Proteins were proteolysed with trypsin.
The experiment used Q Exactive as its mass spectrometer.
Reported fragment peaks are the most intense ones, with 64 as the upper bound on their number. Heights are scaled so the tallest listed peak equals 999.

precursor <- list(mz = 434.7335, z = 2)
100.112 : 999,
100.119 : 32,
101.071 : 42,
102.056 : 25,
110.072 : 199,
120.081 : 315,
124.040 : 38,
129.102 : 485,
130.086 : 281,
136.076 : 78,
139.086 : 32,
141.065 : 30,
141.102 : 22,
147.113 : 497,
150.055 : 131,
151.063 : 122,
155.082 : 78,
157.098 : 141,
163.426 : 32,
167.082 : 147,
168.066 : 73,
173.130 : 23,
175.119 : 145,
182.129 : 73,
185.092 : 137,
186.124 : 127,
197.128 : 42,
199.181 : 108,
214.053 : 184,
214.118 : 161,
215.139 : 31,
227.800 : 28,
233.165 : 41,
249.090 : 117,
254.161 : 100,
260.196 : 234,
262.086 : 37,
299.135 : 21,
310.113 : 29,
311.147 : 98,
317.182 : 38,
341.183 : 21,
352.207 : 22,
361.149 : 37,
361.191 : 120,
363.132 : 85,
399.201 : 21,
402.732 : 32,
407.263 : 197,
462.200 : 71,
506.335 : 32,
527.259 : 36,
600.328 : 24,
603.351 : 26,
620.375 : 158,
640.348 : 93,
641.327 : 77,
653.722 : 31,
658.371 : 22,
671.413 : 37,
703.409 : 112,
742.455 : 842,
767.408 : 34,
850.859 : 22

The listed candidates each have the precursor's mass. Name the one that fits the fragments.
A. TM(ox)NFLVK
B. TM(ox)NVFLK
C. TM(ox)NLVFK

B = TM(ox)NVFLK. Ion matches (b and y): 6 for A, 9 for B and 6 for C.

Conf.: 0.99
Identified fragments:
- y1+, 147.113
- y1-H2O+, 129.102
- imm(F), 120.081
- y1-NH3+, 130.086
- y2+, 260.196
- y3+, 407.263
- y5+, 620.375
- b2-CH4SO+, 185.092
- b2+, 249.090
- y6-CH4SO+, 703.409
- b3+, 363.132
- b4+, 462.200
- y6+, 767.408
- precursor-CH4SO++, 402.732
- y4+, 506.335
- y5-NH3+, 603.351
- b3-CH4SO+, 299.135